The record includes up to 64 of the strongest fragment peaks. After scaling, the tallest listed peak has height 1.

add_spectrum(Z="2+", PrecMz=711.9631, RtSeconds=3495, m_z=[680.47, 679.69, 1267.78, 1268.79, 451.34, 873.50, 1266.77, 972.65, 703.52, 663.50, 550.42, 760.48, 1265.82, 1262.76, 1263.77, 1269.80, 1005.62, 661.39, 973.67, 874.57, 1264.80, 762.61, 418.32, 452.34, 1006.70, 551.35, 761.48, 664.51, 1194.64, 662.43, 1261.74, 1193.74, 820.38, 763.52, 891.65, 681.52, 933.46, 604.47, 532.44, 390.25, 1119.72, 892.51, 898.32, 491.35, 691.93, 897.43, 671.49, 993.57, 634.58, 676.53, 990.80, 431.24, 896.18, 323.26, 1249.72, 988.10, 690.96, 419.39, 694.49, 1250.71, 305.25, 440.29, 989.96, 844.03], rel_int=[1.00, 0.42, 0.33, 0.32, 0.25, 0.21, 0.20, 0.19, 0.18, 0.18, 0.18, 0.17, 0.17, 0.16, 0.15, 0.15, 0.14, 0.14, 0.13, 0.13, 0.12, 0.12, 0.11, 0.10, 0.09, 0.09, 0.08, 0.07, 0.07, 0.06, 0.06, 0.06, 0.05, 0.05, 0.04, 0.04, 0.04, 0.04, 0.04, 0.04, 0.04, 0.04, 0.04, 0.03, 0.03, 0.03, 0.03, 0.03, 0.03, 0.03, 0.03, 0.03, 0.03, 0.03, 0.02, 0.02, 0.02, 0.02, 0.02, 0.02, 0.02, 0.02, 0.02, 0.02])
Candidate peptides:
  [TMTpro]-LNEVLVK[TMTpro] - possible, 55%
  [TMTpro]-LNEVIVK[TMTpro] - possible, 40%
The I/L forms fit the peaks equally well.
Ions assigned for the first candidate: 451.34 y1; 873.50 b5; 972.65 b6; 663.50 y3; 550.42 y2; 760.48 b4; 1005.62 y6; 661.39 b3; 973.67 b6 iso1; 762.61 y4; 418.32 b1; 452.34 y1 iso1; 1006.70 y6 iso1; 761.48 b4 iso1; 664.51 y3 iso1; 662.43 b3 iso1; 763.52 y4 iso1; 891.65 y5; 390.25 a1; 419.39 b1 iso1

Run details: The analysed material came from Homo sapiens. Sample details: material: retina (macular punch inferior to fovea); mixed in multiplex: post-mortem interval 12 h and 18 h, 7 donors; fraction: high pH fraction 29% acetonitrile. Digestion of the proteins employed trypsin. Recorded with CID fragmentation (instrument: Orbitrap Eclipse). Low-resolution MS/MS; allow 0.5 m/z on fragment masses.